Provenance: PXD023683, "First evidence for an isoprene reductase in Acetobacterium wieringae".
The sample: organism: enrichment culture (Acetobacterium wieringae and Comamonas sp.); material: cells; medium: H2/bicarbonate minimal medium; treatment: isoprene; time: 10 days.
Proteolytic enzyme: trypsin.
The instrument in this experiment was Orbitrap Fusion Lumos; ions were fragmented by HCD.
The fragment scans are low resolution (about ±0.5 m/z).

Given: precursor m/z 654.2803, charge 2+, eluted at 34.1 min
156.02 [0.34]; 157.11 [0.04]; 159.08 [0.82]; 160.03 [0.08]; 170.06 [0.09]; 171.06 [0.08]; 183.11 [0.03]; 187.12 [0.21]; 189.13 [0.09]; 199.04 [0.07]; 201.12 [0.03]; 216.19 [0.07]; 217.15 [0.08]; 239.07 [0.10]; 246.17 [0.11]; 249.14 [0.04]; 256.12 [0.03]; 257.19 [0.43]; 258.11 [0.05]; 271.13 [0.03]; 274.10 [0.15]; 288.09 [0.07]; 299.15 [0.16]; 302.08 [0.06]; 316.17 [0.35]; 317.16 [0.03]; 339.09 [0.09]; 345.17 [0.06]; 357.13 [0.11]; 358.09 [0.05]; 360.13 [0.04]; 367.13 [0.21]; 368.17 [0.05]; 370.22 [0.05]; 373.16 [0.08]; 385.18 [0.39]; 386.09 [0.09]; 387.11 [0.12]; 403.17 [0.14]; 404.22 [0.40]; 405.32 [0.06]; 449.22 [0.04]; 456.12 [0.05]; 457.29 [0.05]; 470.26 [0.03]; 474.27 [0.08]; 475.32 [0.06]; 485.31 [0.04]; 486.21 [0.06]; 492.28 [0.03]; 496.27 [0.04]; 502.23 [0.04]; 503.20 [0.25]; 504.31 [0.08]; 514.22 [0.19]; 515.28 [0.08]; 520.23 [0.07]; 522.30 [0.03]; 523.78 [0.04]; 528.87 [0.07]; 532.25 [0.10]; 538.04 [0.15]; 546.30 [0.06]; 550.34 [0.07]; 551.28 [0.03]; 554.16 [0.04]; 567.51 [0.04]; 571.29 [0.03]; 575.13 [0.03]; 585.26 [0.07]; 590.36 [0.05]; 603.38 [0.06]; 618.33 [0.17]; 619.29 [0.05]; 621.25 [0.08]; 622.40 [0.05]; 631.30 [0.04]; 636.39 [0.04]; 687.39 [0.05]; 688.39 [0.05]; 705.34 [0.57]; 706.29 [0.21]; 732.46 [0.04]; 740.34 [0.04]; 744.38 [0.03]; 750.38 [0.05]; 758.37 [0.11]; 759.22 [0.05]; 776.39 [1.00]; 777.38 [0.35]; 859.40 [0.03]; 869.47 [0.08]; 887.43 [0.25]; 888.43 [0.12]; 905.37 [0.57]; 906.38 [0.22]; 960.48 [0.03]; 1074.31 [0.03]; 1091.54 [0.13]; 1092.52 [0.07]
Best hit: ESWEASDVFTH
Probability correct: 0.99
Lower-ranked matches: none in contention
Mods: none
Chemical formula: C58H78N14O21
Calculated mass: 1306.5466 Da
Error: -0.4 ppm
Bond coverage: 9 of 10
Order not fixed by the main ion series: E1-S2
Assignments:
* 776.39 = y7
* 159.08 = imm. W
* 705.34 = y6
* 905.37 = y8
* 257.19 = y2
* 404.22 = y3
* 385.18 = b3-H2O
* 777.38 = y7 iso1
* 156.02 = y1
* 503.20 = y4
* 887.43 = y8-H2O
* 906.38 = y8 iso1
* 706.29 = y6 iso1
* 514.22 = b4-H2O
* 618.33 = y5
* 403.17 = b3
* 1091.54 = y9
* 888.43 = y8-H2O iso1
* 758.37 = y7-H2O
* 532.25 = b4
* 239.07 = y2-H2O
* 189.13 = a2
* 386.09 = b3-H2O iso1
* 515.28 = b4-H2O iso1
* 504.31 = y4 iso1
* 217.15 = b2
* 585.26 = b5-H2O
* 199.04 = b2-H2O
* 1092.52 = y9 iso1
* 405.32 = y3 iso1
* 603.38 = b5
* 619.29 = y5 iso1
* 687.39 = y6-H2O
* 759.22 = y7-H2O iso1
* 485.31 = y4-H2O